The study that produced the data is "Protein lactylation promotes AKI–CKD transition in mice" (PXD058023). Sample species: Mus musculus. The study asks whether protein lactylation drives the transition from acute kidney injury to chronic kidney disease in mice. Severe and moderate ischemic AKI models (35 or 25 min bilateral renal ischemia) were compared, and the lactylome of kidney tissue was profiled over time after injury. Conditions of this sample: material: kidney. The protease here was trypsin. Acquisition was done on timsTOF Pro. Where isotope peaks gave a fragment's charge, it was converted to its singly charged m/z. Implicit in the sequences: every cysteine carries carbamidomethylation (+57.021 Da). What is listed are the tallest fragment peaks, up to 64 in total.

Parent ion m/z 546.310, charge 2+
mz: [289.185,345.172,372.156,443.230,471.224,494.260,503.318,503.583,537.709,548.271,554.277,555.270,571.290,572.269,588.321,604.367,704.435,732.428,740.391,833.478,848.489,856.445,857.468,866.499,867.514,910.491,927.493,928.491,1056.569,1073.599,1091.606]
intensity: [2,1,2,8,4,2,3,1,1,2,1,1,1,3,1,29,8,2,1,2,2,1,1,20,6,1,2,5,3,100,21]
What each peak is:
604.367	y5
1091.606	prec
866.499	y7
928.491	b8-17
471.224	b4-17
572.269	b5-17
503.318	y4
848.489	y7-18
927.493	b8-18
289.185	y3
372.156	b3-17
571.290	b5-18
856.445	b7-18
Top candidate: QPYVTK[hydroxyisobutyryl]AAK
Confidence in the match: 0.90
Formula: C50H82N12O15
Protein match: High mobility group protein B3 (Hmgb3, O54879)
Protein positions: 140-148
Order not shown by the fragments: Q1-P2, Y3-V4, A7-K9